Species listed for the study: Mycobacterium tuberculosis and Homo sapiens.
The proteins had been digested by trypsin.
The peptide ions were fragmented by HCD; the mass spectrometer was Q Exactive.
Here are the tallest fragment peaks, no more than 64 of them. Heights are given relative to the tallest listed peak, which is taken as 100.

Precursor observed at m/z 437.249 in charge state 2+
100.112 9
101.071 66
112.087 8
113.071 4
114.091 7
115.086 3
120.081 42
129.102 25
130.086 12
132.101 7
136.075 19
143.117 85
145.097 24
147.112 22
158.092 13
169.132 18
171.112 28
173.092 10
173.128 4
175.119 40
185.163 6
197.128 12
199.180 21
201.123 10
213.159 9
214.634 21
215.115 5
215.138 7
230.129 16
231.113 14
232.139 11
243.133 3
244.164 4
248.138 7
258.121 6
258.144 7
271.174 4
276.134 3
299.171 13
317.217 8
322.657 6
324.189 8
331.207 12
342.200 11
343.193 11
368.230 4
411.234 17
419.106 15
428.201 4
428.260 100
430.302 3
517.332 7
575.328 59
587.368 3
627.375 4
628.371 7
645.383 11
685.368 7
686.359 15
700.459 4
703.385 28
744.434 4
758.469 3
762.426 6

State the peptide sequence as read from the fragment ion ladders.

Precursor neutral mass is 872.483 Da (m/z 437.249, charge state 2+).

Starting from water plus a proton (19.018), the y series reads from the C-terminus:
y1 175.119: +156.101 = R
y2 232.139: +57.020 = G
y3 331.207: +99.068 = V
y4 428.260: +97.053 = P
y5 575.328: +147.068 = F
y6 703.385: +128.057 = Q
Whole peptide (MH+) minus the last y ion: 170.11 = a mass that would fit A + V, or G + L/I

b ions read from the N-terminal end; the starting point is a proton (1.007):
b2 171.112: +170.105 = a mass that would fit A + V, or G + L/I
b3 299.171: +128.059 = Q

These singly charged ions give only part of the sequence: [170.105]QFPVGR.

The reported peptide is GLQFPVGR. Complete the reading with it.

- GL: calculated 170.106, observed 170.105
The peptide's calculated mass is 872.487 Da.

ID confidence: very high, 99%
Fragment matches: y4 = 428.26, a2 = 143.12, imm. Q = 101.07, y5 = 575.33, imm. F = 120.08, y1 = 175.12, b2 = 171.11, y6 = 703.39, y4²⁺ = 214.63, internal-PV-CO = 169.13, y4-NH3 = 411.23, y6-NH3 = 686.36, y1-NH3 = 158.09, b3 = 299.17, internal-PV = 197.13, y3 = 331.21, y2 = 232.14, imm. R-NH3 = 112.09, internal-QF-CO = 248.14, y2-NH3 = 215.12, a3 = 271.17, internal-QF = 276.13